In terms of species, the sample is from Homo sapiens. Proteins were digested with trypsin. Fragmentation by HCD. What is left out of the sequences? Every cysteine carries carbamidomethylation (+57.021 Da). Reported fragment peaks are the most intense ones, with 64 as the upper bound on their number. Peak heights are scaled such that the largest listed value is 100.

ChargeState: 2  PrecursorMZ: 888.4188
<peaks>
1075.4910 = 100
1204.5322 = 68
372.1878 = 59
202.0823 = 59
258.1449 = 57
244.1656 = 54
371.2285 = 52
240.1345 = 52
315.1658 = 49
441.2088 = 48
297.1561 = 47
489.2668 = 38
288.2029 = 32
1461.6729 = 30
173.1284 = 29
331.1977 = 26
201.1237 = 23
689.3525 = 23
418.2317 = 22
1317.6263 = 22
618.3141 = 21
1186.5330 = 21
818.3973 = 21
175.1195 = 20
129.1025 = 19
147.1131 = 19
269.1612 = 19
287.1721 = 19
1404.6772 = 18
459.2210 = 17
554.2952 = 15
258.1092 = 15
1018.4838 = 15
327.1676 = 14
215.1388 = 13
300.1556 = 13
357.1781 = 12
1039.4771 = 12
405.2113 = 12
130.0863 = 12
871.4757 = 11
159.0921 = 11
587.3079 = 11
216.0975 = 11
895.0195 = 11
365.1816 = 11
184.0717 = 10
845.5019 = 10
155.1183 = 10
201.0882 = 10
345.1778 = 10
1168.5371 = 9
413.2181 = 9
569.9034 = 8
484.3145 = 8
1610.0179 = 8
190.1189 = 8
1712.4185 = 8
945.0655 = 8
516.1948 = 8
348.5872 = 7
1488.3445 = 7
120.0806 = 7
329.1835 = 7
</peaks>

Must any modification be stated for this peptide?
Yes, specifically carbamylation on the N-terminus.

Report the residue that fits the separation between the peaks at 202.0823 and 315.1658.
Between the peaks lies a gap of 113.0835, matching leucine or isoleucine (L/I), for which the residue mass is 113.0841.

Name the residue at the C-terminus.
Lysine (K).

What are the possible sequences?
[+43.0058]-ASLGSLEGEAEAEASSPK
Conf.: 99%

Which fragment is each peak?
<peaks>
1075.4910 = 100 y11+
1204.5322 = 68 y12+
372.1878 = 59 b4+
202.0823 = 59 b2+
258.1449 = 57 internal SLG
244.1656 = 54 y2+
371.2285 = 52 internal LGSL
240.1345 = 52 internal SLG-H2O
315.1658 = 49 b3+
441.2088 = 48 b5-H2O+
297.1561 = 47 b3-H2O+
489.2668 = 38 y5+
288.2029 = 32 unknown
1461.6729 = 30 y15+
173.1284 = 29 internal SL-CO
331.1977 = 26 y3+
201.1237 = 23 internal SL
689.3525 = 23 y7+
418.2317 = 22 y4+
1317.6263 = 22 y13+
618.3141 = 21 y6+
1186.5330 = 21 y12-H2O+
818.3973 = 21 y8+
175.1195 = 20 unknown
129.1025 = 19 y1-H2O+
147.1131 = 19 y1+
269.1612 = 19 unknown
287.1721 = 19 a3+
1404.6772 = 18 unknown
459.2210 = 17 b5+
554.2952 = 15 b6-H2O+
258.1092 = 15 internal GEA
1018.4838 = 15 unknown
327.1676 = 14 unknown
215.1388 = 13 unknown
300.1556 = 13 internal LEG
357.1781 = 12 unknown
1039.4771 = 12 unknown
405.2113 = 12 unknown
130.0863 = 12 y1-NH3+
871.4757 = 11 unknown
159.0921 = 11 unknown
587.3079 = 11 unknown
216.0975 = 11 unknown
895.0195 = 11 unknown
365.1816 = 11 unknown
184.0717 = 10 b2-H2O+
845.5019 = 10 unknown
155.1183 = 10 unknown
201.0882 = 10 internal EA
345.1778 = 10 internal SLGS
1168.5371 = 9 unknown
413.2181 = 9 unknown
569.9034 = 8 unknown
484.3145 = 8 unknown
1610.0179 = 8 unknown
190.1189 = 8 unknown
1712.4185 = 8 unknown
945.0655 = 8 unknown
516.1948 = 8 unknown
348.5872 = 7 unknown
1488.3445 = 7 unknown
120.0806 = 7 unknown
329.1835 = 7 unknown
</peaks>

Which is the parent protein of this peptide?
Neuroblast differentiation-associated protein AHNAK (AHNAK, Q09666), residues 5748 to 5765.